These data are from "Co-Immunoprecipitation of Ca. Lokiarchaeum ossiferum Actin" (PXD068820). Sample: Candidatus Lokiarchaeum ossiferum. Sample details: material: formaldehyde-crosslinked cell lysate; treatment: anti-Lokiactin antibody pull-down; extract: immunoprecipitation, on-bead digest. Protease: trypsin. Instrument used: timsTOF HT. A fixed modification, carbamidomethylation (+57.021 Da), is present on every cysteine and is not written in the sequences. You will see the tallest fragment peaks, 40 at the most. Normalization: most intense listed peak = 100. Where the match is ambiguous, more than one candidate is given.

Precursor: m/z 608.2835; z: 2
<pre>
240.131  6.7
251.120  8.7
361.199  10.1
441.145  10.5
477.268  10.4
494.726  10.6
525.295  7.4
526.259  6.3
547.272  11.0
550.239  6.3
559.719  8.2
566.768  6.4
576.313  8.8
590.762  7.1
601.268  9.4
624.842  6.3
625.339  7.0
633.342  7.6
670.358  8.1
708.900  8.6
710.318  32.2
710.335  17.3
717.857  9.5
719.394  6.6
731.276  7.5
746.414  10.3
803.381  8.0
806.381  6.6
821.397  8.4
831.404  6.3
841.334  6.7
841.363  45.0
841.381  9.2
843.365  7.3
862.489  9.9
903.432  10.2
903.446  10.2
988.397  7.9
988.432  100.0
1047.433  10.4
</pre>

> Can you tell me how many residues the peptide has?
A total of 9 residues.

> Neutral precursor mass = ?
Neutral mass: 1214.552 Da; formula: (m/z − 1.00728) × 2.

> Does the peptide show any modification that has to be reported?
No, none.

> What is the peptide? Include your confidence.
NIFMYGEWR
Match confidence: firm, 99%

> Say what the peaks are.
361.199 -> y2; 494.726 -> y7^2; 547.272 -> y4; 710.318 -> y5; 841.363 -> y6; 988.432 -> y7

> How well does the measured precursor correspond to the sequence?
With a calculated m/z of 608.2844, the error comes to -1.5 ppm.

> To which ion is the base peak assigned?
The signal at m/z 988.432 is annotated y7: the last 7 residues (FMYGEWR), charge 1+.

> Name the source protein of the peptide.
N-acetyltransferase domain-containing protein (NEF87_000508, A0ABY6HLP2), residues 149 to 157.

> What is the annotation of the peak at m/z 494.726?
For m/z 494.726, the assignment is y7^2: the last 7 residues (FMYGEWR), charge 2+.